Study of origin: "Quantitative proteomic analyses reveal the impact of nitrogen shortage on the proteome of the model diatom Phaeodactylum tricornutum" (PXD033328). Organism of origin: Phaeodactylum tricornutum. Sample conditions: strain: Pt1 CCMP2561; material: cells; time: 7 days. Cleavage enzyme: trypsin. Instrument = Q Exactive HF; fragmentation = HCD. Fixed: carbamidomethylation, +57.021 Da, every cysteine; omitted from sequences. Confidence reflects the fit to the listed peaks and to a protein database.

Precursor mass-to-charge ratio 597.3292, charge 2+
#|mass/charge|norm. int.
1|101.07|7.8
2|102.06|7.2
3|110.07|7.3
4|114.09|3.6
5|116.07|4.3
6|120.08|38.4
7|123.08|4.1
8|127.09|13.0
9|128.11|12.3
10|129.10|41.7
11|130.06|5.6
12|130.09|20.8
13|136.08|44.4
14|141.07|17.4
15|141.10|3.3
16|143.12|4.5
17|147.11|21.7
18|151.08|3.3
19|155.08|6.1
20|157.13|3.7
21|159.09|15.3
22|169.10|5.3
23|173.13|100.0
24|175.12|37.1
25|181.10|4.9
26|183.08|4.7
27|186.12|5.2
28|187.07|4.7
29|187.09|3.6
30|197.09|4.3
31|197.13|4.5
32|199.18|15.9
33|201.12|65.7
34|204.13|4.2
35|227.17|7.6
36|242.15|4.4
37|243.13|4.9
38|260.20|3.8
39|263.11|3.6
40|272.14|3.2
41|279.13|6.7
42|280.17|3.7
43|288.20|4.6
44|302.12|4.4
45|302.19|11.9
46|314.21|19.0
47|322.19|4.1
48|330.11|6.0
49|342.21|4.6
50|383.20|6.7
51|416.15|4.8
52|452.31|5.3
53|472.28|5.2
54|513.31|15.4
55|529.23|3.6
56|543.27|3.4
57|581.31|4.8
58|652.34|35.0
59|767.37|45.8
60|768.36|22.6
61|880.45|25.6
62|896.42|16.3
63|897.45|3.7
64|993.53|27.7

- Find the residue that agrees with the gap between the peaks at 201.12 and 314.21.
  A residue mass of 113.08, that of leucine or isoleucine (L/I), matches the observed gap of 113.09.

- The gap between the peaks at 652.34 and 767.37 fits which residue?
  They sit 115.03 apart, and that matches aspartate (D) (residue mass 115.03).

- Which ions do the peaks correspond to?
  175.12 is y1+, 322.19 is y2+, 581.31 is y5+, 652.34 is y6+, 767.37 is y7+, 880.45 is y8+, 993.53 is y9+, 201.12 is b2+, 314.21 is b3+, 173.13 is a2+, 187.07 is internal DA, 199.18 is internal LI-CO, 227.17 is internal LI, 120.08 is immonium F

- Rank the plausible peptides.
  TVLIDASTAFR
Probability correct: 0.99
Competing matches: n/a

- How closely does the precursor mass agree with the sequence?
  The m/z calculates to 597.3299, so the error is -1.1 ppm.

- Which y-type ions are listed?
  y1, y2, y5, y6, y7, y8 and y9.

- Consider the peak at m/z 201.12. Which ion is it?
  The ion b2+ gives the peak at m/z 201.12; it corresponds to the first 2 residues (TV), charge 1+.